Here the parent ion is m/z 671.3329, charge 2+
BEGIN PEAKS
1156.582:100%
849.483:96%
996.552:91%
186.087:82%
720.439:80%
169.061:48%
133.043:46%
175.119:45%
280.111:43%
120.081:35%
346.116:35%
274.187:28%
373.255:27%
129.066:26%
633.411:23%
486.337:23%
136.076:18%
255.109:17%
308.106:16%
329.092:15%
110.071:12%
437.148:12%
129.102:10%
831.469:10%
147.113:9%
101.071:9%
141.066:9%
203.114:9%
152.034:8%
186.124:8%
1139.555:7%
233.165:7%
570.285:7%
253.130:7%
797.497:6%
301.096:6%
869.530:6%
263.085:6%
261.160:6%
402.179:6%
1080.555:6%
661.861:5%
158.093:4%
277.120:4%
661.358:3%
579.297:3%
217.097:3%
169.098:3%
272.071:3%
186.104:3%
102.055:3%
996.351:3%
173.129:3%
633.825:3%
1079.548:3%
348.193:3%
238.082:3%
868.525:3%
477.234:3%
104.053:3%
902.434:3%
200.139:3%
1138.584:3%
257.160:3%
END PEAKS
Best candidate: GQC(+57.02)FESFLVVR
Confidence: 99%
Competing matches: none in contention
Modified residues: carbamidomethylation on C3
Mass error: -2.6 ppm
Share of listed intensity explained: 81%
Cleavages seen: 9 of 10
Protein: Helicase MOV-10 (MOV10, Q9HCE1)
Position in protein: 14-24
Precursor neutral mass: 1340.651 Da
Order not shown by the fragments: G1-Q2
Peaks accounted for: 175.119 (y1) | 274.187 (y2) | 373.255 (y3) | 486.337 (y4) | 633.411 (y5) | 720.439 (y6) | 849.483 (y7) | 996.552 (y8) | 1156.582 (y9) | 186.087 (b2) | 346.116 (b3) | 257.160 (y2-NH3) | 831.469 (y7-H2O) | 1139.555 (y9-NH3) | 570.285 (y9-NH3^2) | 633.825 (y10-H2O^2) | 169.061 (b2-NH3) | 329.092 (b3-NH3) | 158.093 (a2) | 233.165 (int(FL-CO)) | 261.160 (int(FL)) | 277.120 (int(FE)) | 280.111 (int(C(+57.02)F-CO)) | 308.106 (int(C(+57.02)F)) | 348.193 (int(SFL)) | 437.148 (int(C(+57.02)FE)) | 477.234 (int(ESFL)) | 101.071 (immonium Q) | 102.055 (immonium E) | 120.081 (immonium F) | 133.043 (immonium C(cam))

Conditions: Sample species: Homo sapiens. Sample details: run type: fraction series; strain: Hep3B; material: cells; health: hepatocellular carcinoma; method: Q Exactive, data-dependent LC-MS/MS; fraction: fraction 12. Note that fragmentation was by HCD.